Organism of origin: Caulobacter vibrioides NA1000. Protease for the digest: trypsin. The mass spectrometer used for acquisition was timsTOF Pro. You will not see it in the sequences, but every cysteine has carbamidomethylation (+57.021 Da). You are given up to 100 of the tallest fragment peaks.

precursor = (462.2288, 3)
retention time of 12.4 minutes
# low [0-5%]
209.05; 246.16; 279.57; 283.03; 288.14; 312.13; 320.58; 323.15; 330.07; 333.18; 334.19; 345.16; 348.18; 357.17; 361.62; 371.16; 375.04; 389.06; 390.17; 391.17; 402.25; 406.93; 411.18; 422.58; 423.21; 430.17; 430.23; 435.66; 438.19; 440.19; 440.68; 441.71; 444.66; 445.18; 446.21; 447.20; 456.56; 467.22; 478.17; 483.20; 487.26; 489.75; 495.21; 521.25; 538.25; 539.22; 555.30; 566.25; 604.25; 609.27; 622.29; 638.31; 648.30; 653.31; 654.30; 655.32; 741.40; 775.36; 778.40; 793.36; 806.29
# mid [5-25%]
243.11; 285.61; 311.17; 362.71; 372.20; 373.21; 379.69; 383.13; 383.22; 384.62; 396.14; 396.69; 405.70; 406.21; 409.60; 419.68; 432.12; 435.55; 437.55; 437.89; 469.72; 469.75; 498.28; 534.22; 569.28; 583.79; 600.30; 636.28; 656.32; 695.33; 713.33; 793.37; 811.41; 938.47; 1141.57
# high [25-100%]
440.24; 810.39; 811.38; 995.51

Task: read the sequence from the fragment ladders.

Taking the precursor at m/z 462.2288 with its charge of 3+, we get a neutral mass of 1383.665 Da.

y series, read from the C-terminus, starting from water plus a proton (19.018):
y2 246.16: +227.14 = a gap consistent with A + R, or L/I + N, or Q + V
y3 383.22: +137.06 = H
y4 440.24: +57.02 = G
y5 569.28: +129.04 = E
y6 656.32: +87.04 = S
y7 713.33: +57.01 = G
y8 810.39: +97.06 = P
y9 938.47: +128.08 = K
y10 995.51: +57.04 = G
Step from the last y ion to MH+: 389.16 = an unresolved gap

b ladder from the N-terminus, baseline proton = 1.007:
b 243.11: +242.10 = a gap consistent with N + Q
b 447.20: +204.09 = a gap consistent with F + G

From b 243.11, y 995.51 and the neutral mass: 147.06 = F

Putting the steps together: [gap 242.10]FGKPGSEGH[gap 227.14]. This is not a full sequence.

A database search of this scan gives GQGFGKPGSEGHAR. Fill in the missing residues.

242.10 Da is GQG, whose residues add up to 242.102.
227.14 Da is AR, whose residues add up to 227.138.
The whole peptide comes to 1383.664 Da, against 1383.665 measured.

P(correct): 99%
Peak annotations: 243.11 -> b3; 246.16 -> y2; 357.17 -> y7^2; 383.22 -> y3; 396.69 -> y8-H2O^2; 405.70 -> y8^2; 423.21 -> y4-NH3; 430.17 -> b5-NH3; 440.24 -> y4; 447.20 -> b5; 456.56 -> p-NH3^3; 469.75 -> y9^2; 489.75 -> y10-NH3^2; 569.28 -> y5; 600.30 -> y12^2; 655.32 -> b7-NH3; 656.32 -> y6; 695.33 -> y7-H2O; 713.33 -> y7; 793.36 -> y8-NH3; 810.39 -> y8; 938.47 -> y9; 995.51 -> y10